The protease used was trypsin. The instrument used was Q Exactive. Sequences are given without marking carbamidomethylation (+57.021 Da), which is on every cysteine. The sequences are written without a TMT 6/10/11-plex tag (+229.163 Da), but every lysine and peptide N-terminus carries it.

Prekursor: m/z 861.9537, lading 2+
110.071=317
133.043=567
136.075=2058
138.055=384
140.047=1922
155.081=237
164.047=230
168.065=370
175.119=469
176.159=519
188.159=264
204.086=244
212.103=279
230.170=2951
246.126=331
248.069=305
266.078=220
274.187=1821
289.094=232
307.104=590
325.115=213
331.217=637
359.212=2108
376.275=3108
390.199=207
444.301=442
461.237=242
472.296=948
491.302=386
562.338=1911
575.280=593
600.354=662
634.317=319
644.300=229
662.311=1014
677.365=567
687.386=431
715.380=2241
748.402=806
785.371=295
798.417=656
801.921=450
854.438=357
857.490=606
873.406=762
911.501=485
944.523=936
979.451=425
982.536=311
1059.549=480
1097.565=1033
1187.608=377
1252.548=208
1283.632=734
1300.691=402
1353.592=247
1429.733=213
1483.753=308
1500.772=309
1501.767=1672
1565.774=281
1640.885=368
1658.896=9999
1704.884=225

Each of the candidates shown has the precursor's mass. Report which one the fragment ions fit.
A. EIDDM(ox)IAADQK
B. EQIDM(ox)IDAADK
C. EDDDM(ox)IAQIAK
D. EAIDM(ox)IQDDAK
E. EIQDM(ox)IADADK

Candidate E. Matched fragment ions of the b and y series: 3 for A, 7 for B, 2 for C, 4 for D and 9 for E.

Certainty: 99%
Identified fragments:
* 376.275 = y1+
* 491.302 = y2+
* 562.338 = y3+
* 677.365 = y4+
* 748.402 = y5+
* 359.212 = b1+
* 472.296 = b2+
* 600.354 = b3+
* 715.380 = b4+
* 944.523 = y7-CH4SO+
* 1059.549 = y8-CH4SO+
* 1187.608 = y9-CH4SO+
* 1300.691 = y10-CH4SO+
* 798.417 = b5-CH4SO+
* 911.501 = b6-CH4SO+
* 982.536 = b7-CH4SO+
* 1097.565 = b8-CH4SO+
* 1283.632 = b10-CH4SO+
* 331.217 = a1+
* 444.301 = a2+
* 687.386 = a4+
* 230.170 = intact tag